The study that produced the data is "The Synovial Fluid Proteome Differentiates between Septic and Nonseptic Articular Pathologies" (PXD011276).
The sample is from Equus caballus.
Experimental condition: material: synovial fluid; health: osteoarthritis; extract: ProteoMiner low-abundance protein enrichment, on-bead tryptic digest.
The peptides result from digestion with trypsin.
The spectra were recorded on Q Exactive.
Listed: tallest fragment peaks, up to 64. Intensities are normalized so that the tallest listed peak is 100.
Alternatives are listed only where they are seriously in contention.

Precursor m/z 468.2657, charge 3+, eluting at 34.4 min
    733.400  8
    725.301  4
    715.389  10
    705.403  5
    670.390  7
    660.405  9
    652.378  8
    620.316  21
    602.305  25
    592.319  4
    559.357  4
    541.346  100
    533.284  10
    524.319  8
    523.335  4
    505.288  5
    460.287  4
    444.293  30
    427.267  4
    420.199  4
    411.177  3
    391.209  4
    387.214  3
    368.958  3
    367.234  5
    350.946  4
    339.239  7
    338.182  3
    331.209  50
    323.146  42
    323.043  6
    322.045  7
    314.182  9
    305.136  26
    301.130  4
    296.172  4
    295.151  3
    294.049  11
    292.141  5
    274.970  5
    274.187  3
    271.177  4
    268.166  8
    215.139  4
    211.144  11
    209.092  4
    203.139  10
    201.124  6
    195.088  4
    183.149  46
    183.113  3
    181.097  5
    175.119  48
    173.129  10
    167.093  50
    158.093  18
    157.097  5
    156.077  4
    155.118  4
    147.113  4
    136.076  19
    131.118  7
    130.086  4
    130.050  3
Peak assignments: y1 175.119; y2 274.187; y3 331.209; y4 444.293; y5 541.346; y5^2+ 271.177; y6 670.390; b3 323.146; b4 420.199; b5 533.284; b6 620.316; b7 733.400; y3-17 314.182; y4-17 427.267; y5-17 524.319; y6-18 652.378; b3-18 305.136; b6-18 602.305; b7-18 715.389; a2 158.093; a3 295.151; a5 505.288; a6 592.319; a7 705.403; internal-GV 157.097; internal-LS-28 173.129; internal-LS-18 183.113; internal-PL-28 183.149; internal-LS 201.124; internal-PL 211.144; internal-PIG 268.166; internal-PIGV 367.234
Sequence: [+57.0215]-GAHPLSIEPIGVR
Confidence in the match: possible
Lower-ranked matches: GAH[+57.0215]PLSIEPIGVR (unlikely)
These differ only in where the modification sits.
Observed mass: 1401.775 Da